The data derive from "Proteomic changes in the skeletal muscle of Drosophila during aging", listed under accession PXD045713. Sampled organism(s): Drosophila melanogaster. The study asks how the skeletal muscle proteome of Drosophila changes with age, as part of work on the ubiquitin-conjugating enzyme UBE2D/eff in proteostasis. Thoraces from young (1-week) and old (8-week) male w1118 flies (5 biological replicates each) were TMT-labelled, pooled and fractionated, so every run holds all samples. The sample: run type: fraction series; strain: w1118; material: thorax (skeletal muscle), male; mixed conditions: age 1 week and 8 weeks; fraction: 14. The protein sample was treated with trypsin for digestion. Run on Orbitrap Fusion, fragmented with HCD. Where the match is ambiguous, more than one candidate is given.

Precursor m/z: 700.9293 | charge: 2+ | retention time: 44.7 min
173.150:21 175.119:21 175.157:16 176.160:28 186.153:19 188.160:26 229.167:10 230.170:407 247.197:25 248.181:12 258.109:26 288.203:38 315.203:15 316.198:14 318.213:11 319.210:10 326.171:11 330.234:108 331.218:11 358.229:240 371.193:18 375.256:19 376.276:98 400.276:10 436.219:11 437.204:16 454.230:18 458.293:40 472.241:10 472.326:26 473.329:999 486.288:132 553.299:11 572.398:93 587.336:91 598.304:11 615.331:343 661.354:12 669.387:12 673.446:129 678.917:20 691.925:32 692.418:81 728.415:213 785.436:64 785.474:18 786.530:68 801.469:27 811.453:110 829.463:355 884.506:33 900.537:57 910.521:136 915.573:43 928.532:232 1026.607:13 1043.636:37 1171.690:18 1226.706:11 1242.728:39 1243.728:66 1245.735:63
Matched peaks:
| m/z | ion |
|---|---|
| 376.28 | y1 +K(+229.16) |
| 473.33 | y2 +P |
| 572.40 | y3 +V |
| 673.45 | y4 +T |
| 786.53 | y5 +I |
| 915.57 | y6 +E |
| 458.29 | y6++ |
| 1043.64 | y7 +Q |
| 358.23 | b1 +(+229.16)-Q |
| 486.29 | b2 +Q |
| 615.33 | b3 +E |
| 728.42 | b4 +I |
| 829.46 | b5 +T |
| 928.53 | b6 +V |
| 1026.61 | y7-NH3 |
| 598.30 | b3-NH3 |
| 811.45 | b5-H2O |
| 910.52 | b6-H2O |
| 330.23 | a1 |
| 587.34 | a3 |
| 801.47 | a5 |
| 900.54 | a6 |
| 691.93 | p-H2O++ |
| 692.42 | p-NH3++ |
| 258.11 | int. QE |
| 371.19 | int. QEI |
| 472.24 | int. QEIT |
| 230.17 | intact tag |
Likeliest peptide: (+229.16)-QQEITVPK(+229.16) 0.99
Theoretical neutral mass: 1399.8441 Da
Precursor mass error: -0.0 ppm
Share of listed intensity explained: 85%
Observed mass: 1399.844 Da